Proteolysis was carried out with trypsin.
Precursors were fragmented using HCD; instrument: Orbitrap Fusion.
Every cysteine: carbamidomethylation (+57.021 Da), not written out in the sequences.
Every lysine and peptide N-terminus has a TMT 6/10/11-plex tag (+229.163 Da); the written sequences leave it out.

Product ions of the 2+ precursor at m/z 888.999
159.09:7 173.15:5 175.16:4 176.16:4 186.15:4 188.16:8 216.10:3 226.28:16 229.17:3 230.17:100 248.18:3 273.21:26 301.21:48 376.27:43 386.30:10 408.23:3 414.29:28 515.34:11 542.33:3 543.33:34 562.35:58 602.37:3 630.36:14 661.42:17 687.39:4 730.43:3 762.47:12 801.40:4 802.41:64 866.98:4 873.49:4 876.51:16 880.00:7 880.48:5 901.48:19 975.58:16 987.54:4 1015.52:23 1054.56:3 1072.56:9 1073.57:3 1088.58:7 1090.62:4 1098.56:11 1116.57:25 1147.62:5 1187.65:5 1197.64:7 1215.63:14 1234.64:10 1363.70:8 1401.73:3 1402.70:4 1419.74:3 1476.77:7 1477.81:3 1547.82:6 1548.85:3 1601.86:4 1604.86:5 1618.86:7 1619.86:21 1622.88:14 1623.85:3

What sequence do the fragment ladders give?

The precursor's neutral mass is 1775.983 Da, given m/z 888.999 and charge 2+.

y fragments, read from the C-terminus, starting with one water and one proton (19.018):
y1 376.27: +357.25 = K(+229.16)
y2 562.35: +186.08 = W
y3 661.42: +99.07 = V
y4 762.47: +101.05 = T
y5 876.51: +114.04 = N
y6 975.58: +99.07 = V
y8 1147.62: +172.04 = a mass that would fit D + G
y10 1363.70: +216.08 = a mass that would fit D + T, or E + S
y11 1476.77: +113.07 = L/I
Interval from the last y ion to the full peptide (MH+): 300.22 = A with the terminal +229.16

b ions read from the N-terminal end; the starting point is a proton (1.007):
b1 301.21: +300.20 = A with the terminal +229.16
b2 414.29: +113.08 = L/I
b3 543.33: +129.04 = E
b4 630.36: +87.03 = S
b5 687.39: +57.03 = G
b6 802.41: +115.02 = D
b7 901.48: +99.07 = V
b8 1015.52: +114.04 = N
b9 1116.57: +101.05 = T
b10 1215.63: +99.06 = V
b11 1401.73: +186.10 = W
Remaining mass between the last b ion and MH+ - H2O: 357.25 = K(+229.16)

Matched to ALESGDVNTVWK, 1775.982 Da calc. Telling L from I takes more than these masses.

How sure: firm, 99%
Marked peaks: 159.09 imm. W, 216.10 int. NT, 230.17 tag ion, 273.21 a1, 301.21 b1, 376.27 y1, 386.30 a2, 414.29 b2, 515.34 a3, 543.33 b3, 562.35 y2, 602.37 a4, 630.36 b4, 661.42 y3, 687.39 b5, 762.47 y4, 802.41 b6, 873.49 a7, 876.51 y5, 880.00 precursor-H2O 2+, 880.48 precursor-NH3 2+, 901.48 b7, 975.58 y6, 1015.52 b8, 1073.57 y7-NH3, 1088.58 a9, 1098.56 b9-H2O, 1116.57 b9, 1147.62 y8, 1187.65 a10, 1197.64 b10-H2O, 1215.63 b10, 1363.70 y10, 1401.73 b11, 1476.77 y11